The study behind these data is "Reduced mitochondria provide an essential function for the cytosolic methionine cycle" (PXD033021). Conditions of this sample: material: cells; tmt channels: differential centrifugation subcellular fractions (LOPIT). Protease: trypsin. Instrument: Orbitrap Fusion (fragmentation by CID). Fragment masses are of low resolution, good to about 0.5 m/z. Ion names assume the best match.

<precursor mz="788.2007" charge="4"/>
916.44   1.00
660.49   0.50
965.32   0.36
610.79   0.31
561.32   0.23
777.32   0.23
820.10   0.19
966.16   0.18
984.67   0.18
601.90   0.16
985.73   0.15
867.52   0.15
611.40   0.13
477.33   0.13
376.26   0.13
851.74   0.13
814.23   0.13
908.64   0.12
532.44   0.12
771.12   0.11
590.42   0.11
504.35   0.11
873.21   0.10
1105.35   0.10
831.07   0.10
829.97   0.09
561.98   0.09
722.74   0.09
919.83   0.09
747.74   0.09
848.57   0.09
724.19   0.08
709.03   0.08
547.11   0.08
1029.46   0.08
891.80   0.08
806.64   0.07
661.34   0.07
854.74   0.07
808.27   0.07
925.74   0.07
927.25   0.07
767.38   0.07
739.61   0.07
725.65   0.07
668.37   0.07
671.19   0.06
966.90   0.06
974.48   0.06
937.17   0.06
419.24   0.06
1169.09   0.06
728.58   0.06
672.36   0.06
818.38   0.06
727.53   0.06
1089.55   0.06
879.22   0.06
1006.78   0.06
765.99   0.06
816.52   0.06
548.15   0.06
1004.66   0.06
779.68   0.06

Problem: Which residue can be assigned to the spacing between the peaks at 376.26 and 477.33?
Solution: They sit 101.07 apart, and that matches threonine (T) (residue mass 101.05).

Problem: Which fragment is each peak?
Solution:
y1 +K[+229.1629]	376.26
y2 +T	477.33
y3 +L	590.42
y4 +H	727.53
y7 +FQS	1089.55
y13(2+)	867.52
y14(2+) +P	916.44
y15(2+) +V	965.32
b8	984.67
b9(2+) +H	561.32
b10(2+) +V	610.79
b11(2+) +V	660.49
b12(2+) +P	709.03
b14(2+) +LM	831.07
b17(2+) +TGE	974.48
y8(2+) or b10-18(2+)	601.90

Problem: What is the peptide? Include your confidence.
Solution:
1) [+229.1629]-LTAVEALGHVVPLMTGELFQSHLTK[+229.1629], high

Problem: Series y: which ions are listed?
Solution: y1, y2, y3, y4, y7, y13, y14 and y15.

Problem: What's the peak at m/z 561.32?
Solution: m/z 561.32 = b9(2+); the first 9 residues (LTAVEALGH), charge 2+.